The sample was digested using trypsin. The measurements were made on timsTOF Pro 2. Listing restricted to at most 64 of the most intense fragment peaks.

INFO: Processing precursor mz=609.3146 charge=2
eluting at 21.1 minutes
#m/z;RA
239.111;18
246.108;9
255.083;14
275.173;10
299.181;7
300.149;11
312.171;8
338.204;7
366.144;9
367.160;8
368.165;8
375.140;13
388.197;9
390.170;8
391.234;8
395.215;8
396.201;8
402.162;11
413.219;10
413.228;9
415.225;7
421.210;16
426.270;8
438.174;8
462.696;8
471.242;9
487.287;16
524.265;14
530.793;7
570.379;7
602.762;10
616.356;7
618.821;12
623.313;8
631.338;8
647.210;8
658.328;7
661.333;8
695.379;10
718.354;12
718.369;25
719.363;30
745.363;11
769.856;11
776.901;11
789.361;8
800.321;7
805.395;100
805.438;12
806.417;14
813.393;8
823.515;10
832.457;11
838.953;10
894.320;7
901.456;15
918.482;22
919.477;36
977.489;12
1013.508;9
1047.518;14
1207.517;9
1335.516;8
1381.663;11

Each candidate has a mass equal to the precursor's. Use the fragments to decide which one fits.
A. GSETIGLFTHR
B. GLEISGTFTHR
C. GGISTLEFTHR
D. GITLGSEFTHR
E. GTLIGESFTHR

Answer: B
Matching the b and y ions to the spectrum gives 3 for A, 8 for B, 3 for C, 5 for D and 3 for E.

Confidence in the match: very high
Peak annotations: 413.228 is y3+, 661.333 is y5+, 718.369 is y6+, 918.482 is y8+, 1047.518 is y9+, 524.265 is y9++, 658.328 is b7+, 805.395 is b8+, 395.215 is y3-H2O+, 396.201 is y3-NH3+, 901.456 is y8-NH3+, 246.108 is internal-SGT